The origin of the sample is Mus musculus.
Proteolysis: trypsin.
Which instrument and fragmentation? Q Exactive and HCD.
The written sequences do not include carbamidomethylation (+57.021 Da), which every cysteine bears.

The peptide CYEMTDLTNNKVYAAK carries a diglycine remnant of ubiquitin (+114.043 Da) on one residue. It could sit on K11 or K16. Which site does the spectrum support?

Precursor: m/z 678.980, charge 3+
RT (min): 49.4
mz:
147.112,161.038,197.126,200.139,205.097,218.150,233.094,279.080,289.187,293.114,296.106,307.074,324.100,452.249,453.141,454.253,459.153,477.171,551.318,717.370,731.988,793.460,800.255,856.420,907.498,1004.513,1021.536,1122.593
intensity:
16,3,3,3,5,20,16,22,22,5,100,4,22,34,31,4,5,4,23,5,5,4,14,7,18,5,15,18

The residue carrying it is K11: CYEMTDLTNNK(+114.04)VYAAK. Modification at K11 explains y3 at 289.187, y4 at 452.249 and y5 at 551.318; modification at K16 does not.

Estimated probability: 0.99
Identified fragments: a2 at 296.106, y4 at 452.249, b3 at 453.141, y5 at 551.318, y3 at 289.187, b2 at 324.100, y2 at 218.150, y9 at 1122.593, y7 at 907.498, y1 at 147.112, MT internal at 233.094, y8 at 1021.536, b6 at 800.255, y14++ at 856.420, YE internal at 293.114, y8-NH3 at 1004.513, y12-H2O++ at 717.370, y6 at 793.460, y7++ at 454.253, y2-H2O at 200.139